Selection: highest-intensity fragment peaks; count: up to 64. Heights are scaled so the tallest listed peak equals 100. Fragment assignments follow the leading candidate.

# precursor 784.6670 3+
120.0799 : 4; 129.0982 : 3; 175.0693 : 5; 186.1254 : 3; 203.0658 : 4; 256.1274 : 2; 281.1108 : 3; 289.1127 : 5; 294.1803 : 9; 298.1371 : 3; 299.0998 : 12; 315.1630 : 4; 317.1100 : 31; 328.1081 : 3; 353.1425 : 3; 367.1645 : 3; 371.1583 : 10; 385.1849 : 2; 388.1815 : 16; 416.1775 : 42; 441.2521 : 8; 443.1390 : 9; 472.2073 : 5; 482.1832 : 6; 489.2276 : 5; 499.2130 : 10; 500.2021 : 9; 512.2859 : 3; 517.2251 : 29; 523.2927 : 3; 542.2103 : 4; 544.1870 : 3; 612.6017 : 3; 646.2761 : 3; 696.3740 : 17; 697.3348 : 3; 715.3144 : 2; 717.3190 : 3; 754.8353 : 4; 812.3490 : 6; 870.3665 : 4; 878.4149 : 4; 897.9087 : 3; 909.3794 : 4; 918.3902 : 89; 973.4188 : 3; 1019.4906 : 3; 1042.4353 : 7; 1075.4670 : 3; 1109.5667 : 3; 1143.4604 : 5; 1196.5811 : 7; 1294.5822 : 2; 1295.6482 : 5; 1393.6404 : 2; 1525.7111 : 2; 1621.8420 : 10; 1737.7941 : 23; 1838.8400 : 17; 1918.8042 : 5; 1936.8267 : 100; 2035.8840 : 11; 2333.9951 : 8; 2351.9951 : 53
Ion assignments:
| m/z | ion |
|---|---|
| 120.0799 | imm(F) |
| 175.0693 | a2 |
| 203.0658 | b2 |
| 256.1274 | internal PSA |
| 289.1127 | a3 |
| 294.1803 | y2 |
| 299.0998 | b3-H2O |
| 317.1100 | b3 |
| 388.1815 | a4 |
| 416.1775 | b4 |
| 441.2521 | y3 |
| 443.1390 | internal PDDD |
| 489.2276 | a5 |
| 499.2130 | b5-H2O |
| 500.2021 | b5-NH3 |
| 512.2859 | y4 |
| 517.2251 | b5 |
| 542.2103 | internal PDDDV |
| 696.3740 | y6 |
| 717.3190 | y19+++ |
| 754.8353 | y13++ |
| 812.3490 | y14++ |
| 909.3794 | y16-H2O++ |
| 918.3902 | y16++ |
| 1075.4670 | y19++ |
| 1109.5667 | y10-H3PO4 |
| 1196.5811 | y11-H3PO4 |
| 1294.5822 | y11 |
| 1295.6482 | y12-H3PO4 |
| 1393.6404 | y12 |
| 1525.7111 | y14-H3PO4 |
| 1737.7941 | y16-H3PO4 |
| 1838.8400 | y17-H3PO4 |
| 1918.8042 | y17-H2O |
| 1936.8267 | y17 |
| 2035.8840 | y18 |
| 2351.9951 | p |
Best match: DSNVTPDDDVSGMRS(+79.97)PSAFFK (highly likely, 95%)
Backbone bonds with an ion: 12 of 20 | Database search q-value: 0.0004

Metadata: Source organism: Arabidopsis thaliana. Subclass I SnRK2-GFP or GFP-only expressing Arabidopsis seedlings were treated with mannitol and immunoprecipitated with anti-GFP beads to find interacting proteins. Identified by LC-MS/MS, with GFP-only plants as the control for nonspecific binders. Co-IP with anti-GFP MicroBeads, in-gel Trypsin/Lys-C digestion, GL-Tip SDB/GC desalting; nanoLC (C18 monolithic column) with TripleTOF 5600, top 20 data-dependent MS/MS. Experimental condition: material: seedlings, GFP immunoprecipitate; extract: anti-GFP co-immunoprecipitation. Protease used: trypsin. Tandem mass spectra were obtained on TripleTOF 5600.